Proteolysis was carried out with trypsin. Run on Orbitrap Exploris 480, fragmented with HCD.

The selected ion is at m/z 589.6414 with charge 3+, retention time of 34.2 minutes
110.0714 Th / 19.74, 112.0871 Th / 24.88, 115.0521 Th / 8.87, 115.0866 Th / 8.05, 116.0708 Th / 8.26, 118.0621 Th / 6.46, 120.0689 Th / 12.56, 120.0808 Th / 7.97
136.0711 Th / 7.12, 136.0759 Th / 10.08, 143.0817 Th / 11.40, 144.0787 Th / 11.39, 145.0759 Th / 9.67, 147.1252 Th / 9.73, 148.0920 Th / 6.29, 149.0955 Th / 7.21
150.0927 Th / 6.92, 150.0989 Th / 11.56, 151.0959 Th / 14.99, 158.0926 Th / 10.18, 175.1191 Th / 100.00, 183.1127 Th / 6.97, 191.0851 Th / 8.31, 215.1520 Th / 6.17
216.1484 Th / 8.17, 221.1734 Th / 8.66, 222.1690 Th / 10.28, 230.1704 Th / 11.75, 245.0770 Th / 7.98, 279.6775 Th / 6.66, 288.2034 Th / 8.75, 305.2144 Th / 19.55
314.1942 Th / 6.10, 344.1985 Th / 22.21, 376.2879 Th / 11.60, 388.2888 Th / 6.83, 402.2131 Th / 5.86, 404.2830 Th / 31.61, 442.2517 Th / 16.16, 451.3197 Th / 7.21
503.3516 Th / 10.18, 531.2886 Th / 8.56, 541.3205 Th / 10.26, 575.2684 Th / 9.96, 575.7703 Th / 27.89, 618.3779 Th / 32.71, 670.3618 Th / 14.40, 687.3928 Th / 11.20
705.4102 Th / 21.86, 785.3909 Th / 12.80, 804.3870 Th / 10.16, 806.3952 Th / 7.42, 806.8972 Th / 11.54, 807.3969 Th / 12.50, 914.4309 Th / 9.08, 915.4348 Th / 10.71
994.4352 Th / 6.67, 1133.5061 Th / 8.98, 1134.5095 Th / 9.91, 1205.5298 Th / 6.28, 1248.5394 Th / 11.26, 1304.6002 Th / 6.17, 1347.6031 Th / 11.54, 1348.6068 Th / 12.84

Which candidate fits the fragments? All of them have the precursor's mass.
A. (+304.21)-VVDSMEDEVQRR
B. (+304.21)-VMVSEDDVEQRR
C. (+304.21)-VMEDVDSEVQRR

Answer: A
b and y ion matches: 9 for A, 5 for B and 5 for C.

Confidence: confident, 99%
Peak assignments: imm(R-NH3) (112.09); y1-NH3 (158.09); y1 (175.12); ED internal (245.08); y4^2 (279.68); whole tag (305.21); y2-NH3 (314.19); y5^2 (344.20); a1 (376.29); b1 (404.28); y3-NH3 (442.25); b2 (503.35); y4-NH3 (541.32); y9^2 (575.27); b3 (618.38); y5-NH3 (670.36); y5 (687.39); b4 (705.41); y6-NH3 (785.39); y7-NH3 (914.43)